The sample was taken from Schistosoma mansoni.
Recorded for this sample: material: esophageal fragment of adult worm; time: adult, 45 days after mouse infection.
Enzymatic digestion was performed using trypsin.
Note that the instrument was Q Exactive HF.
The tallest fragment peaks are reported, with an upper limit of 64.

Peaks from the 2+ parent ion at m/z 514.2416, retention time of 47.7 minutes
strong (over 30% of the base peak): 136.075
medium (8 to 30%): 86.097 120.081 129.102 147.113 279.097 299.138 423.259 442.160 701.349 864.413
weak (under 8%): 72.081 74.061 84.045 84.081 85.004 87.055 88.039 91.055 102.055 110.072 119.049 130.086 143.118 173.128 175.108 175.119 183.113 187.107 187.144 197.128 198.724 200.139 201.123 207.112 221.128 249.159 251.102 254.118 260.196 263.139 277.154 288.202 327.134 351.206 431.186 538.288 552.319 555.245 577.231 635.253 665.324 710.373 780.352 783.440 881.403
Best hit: YYYDYLK
Match confidence: 99%
Theoretical neutral mass: 1026.4698 Da
Error: -1.2 ppm
Intensity explained: 74%
Bonds covered: 6 of 6
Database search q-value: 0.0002
Protein's organism: Schistosoma mansoni
Observed mass: 1026.469 Da
Stretches of unproven order: none
Annotated peaks: 84.081 Imm-K-NH3, 86.097 Imm-L/I, 88.039 Imm-D, 129.102 y(1)-H2O, 130.086 y(1)-NH3, 136.075 Imm-Y, 147.113 y(1), 249.159 int. YL-CO, 251.102 int. YD-CO, 260.196 y(2), 277.154 int. YL, 279.097 int. YD, 299.138 a(2), 327.134 b(2), 423.259 y(3), 442.160 int. YYD, 538.288 y(4), 555.245 int. YDYL, 701.349 y(5), 864.413 y(6)